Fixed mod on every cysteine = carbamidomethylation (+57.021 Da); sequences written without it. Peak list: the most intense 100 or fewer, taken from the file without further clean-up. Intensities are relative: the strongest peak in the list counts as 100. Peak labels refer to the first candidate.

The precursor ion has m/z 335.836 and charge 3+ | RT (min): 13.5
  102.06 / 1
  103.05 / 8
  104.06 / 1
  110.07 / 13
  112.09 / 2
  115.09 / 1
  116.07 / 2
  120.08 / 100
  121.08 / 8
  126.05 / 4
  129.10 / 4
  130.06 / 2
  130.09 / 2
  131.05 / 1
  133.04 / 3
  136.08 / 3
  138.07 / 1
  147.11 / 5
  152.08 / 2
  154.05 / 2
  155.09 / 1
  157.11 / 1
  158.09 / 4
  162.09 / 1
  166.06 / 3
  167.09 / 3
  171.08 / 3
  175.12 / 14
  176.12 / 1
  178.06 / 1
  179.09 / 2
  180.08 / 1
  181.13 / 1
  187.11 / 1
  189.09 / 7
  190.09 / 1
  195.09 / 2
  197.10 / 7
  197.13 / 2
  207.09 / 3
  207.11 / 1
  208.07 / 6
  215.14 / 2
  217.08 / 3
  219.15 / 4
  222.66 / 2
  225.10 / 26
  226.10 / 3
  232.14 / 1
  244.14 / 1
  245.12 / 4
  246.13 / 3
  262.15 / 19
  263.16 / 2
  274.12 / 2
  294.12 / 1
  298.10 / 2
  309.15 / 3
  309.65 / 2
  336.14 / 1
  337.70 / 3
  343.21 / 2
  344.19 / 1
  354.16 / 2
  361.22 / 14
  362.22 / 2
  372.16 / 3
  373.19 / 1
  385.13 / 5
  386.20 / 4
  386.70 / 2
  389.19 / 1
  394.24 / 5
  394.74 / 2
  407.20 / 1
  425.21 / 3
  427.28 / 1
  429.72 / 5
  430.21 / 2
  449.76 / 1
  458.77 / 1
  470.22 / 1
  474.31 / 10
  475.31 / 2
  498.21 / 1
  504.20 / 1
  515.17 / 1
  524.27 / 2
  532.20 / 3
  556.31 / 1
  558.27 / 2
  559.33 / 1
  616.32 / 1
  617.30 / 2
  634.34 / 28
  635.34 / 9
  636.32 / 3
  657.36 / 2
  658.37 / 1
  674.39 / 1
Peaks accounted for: 175.12 is y1; 262.15 is y2; 361.22 is y3; 474.31 is y4; 634.34 is y5; 386.20 is y6^2+; 429.72 is y7^2+; 372.16 is b3; 532.20 is b4; 157.11 is y1-H2O; 158.09 is y1-NH3; 244.14 is y2-H2O; 245.12 is y2-NH3; 343.21 is y3-H2O; 344.19 is y3-NH3; 616.32 is y5-H2O; 617.30 is y5-NH3; 354.16 is b3-H2O; 207.11 is a2; 504.20 is a4; 187.11 is internal VS; 246.13 is internal CL-CO; 274.12 is internal CL; 298.10 is internal HC; 498.21 is internal SHCL; 110.07 is imm(H); 112.09 is imm(R-NH3); 120.08 is imm(F); 133.04 is imm(C(cam)); 121.08 is imm(F) 13C; 176.12 is y1 13C; 386.70 is y6^2+ 13C; 475.31 is y4 13C; 635.34 is y5 13C
Top hit: FSHCLVSR
Est. probability: 0.99
Mods: only the fixed ones
Chemical formula: C43H68N14O12S
Monoisotopic mass: 1004.4862 Da
Explained intensity: 61%
Bond coverage: 7 of 7
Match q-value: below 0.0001

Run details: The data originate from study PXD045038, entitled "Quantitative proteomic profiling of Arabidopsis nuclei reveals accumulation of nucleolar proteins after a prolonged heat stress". The biological source of the sample is Arabidopsis thaliana. Recorded for this sample: strain: Col-0; material: seedling nuclei; time: 15-day-old seedlings; medium: MS medium with 1% sucrose; extract: nuclear protein extract. Peptides were produced with trypsin as the protease. Spectra were acquired on Q Exactive Plus.